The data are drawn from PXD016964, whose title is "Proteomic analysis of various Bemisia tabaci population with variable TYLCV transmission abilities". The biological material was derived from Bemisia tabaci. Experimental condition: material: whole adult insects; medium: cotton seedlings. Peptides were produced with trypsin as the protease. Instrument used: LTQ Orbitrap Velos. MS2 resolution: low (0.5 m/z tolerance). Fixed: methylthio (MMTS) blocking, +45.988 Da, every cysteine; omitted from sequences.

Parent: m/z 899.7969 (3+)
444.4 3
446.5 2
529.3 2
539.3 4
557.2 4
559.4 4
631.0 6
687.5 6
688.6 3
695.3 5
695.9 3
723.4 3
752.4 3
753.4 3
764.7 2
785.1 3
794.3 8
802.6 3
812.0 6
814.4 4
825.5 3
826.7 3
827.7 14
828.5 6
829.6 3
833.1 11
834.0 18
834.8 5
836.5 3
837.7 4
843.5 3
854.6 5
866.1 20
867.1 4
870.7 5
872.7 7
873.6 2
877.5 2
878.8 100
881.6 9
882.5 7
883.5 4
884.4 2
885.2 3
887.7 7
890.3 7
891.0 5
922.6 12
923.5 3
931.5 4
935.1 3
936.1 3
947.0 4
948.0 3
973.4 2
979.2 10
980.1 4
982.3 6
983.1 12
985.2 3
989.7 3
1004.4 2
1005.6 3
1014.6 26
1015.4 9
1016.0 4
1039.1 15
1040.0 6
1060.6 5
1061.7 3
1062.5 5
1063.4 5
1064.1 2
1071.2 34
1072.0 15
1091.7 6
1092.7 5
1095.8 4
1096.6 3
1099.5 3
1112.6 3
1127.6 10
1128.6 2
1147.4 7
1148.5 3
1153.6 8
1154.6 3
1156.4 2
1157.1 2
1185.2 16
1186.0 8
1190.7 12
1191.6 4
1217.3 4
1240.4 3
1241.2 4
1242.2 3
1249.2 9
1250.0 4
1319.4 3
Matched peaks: no ion series assigned
Match: none found